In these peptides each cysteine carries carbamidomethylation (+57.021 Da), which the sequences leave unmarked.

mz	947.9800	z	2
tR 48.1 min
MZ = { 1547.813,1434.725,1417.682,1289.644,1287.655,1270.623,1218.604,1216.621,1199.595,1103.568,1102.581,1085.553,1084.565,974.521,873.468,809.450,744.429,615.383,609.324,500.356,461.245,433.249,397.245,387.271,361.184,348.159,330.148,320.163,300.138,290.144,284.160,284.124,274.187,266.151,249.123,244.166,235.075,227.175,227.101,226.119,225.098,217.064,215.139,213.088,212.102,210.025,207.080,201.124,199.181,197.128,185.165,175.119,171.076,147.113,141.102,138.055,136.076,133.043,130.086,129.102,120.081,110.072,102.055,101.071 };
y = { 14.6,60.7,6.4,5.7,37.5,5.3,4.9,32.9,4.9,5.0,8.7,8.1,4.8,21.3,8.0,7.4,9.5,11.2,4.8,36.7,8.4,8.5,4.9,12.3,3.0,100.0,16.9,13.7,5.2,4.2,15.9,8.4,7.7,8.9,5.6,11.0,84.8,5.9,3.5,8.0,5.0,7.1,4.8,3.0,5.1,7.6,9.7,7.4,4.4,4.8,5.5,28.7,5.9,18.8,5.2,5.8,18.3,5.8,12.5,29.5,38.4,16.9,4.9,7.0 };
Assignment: M[Oxidation]SLIFANQTEEDILVR
Estimated probability: 99%
Modified residues: oxidation on M1
Chemical formula: C82H135N21O28S
Theoretical neutral mass: 1893.9506 Da
Precursor error: -2.7 ppm
Explained intensity: 74%
From protein: NADH-cytochrome b5 reductase 2 (CYB5R2, Q6BCY4)
Position in protein: 179-194
Species: Homo sapiens
Order taken from the database: M1-S2
Identified fragments:
m/z 175.119: y1
m/z 274.187: y2
m/z 387.271: y3
m/z 500.356: y4
m/z 615.383: y5
m/z 744.429: y6
m/z 873.468: y7
m/z 974.521: y8
m/z 1102.581: y9
m/z 1216.621: y10
m/z 1287.655: y11
m/z 1434.725: y12
m/z 1547.813: y13
m/z 235.075: b2
m/z 348.159: b3
m/z 461.245: b4
m/z 1084.565: y9-H2O
m/z 1085.553: y9-NH3
m/z 1199.595: y10-NH3
m/z 1270.623: y11-NH3
m/z 1417.682: y12-NH3
m/z 171.076: b2-CH4SO
m/z 217.064: b2-H2O
m/z 284.160: b3-CH4SO
m/z 330.148: b3-H2O
m/z 397.245: b4-CH4SO
m/z 207.080: a2
m/z 320.163: a3
m/z 433.249: a4
m/z 199.181: int(LI-CO)
m/z 201.124: int(SL)
m/z 227.175: int(LI)
m/z 101.071: Imm-Q
m/z 102.055: Imm-E
m/z 120.081: Imm-F

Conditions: This sample is of Homo sapiens origin. Protein digestion was performed with trypsin. How were the ions fragmented? By HCD.